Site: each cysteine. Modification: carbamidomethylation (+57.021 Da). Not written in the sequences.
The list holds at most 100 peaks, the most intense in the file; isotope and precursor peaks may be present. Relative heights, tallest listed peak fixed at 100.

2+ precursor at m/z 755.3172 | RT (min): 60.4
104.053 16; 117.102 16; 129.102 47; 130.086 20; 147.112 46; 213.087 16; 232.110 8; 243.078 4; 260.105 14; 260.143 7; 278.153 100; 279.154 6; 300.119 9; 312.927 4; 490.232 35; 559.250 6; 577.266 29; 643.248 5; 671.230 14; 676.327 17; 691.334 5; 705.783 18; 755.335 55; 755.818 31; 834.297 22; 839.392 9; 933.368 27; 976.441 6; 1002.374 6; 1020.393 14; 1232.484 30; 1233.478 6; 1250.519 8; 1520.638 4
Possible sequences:
#1 VCCNHYVSPDMK [99%]
Elemental formula: C62H96N18O20S3
Calculated mass: 1508.6210 Da
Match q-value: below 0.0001
Measured neutral mass: 1508.620 Da
Stretches of unproven order: C3-N4, P9-D10
What each peak is: 278.153: y2, 129.102: y1-H2O, 147.112: y1, 490.232: y4, 1232.484: b10, 577.266: y5, 933.368: b7, 834.297: b6, 130.086: y1-NH3, 705.783: y11^2, 676.327: y6, 104.053: imm. M, 213.087: internal-PD, 260.105: b2, 671.230: b5, 1020.393: b8, 839.392: y7, 300.119: internal-SPD, 1250.519: y10, 232.110: a2, 260.143: y2-H2O, 1002.374: b8-H2O, 279.154: y2 M+1, 1233.478: b10 M+1, 559.250: y5-H2O, 976.441: y8

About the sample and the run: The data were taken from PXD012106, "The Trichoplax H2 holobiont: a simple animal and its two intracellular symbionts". Organism of origin: Trichoplax sp. H2. Sample conditions: material: whole animals. Protease used: trypsin. Instrument: Q Exactive; fragmentation: HCD.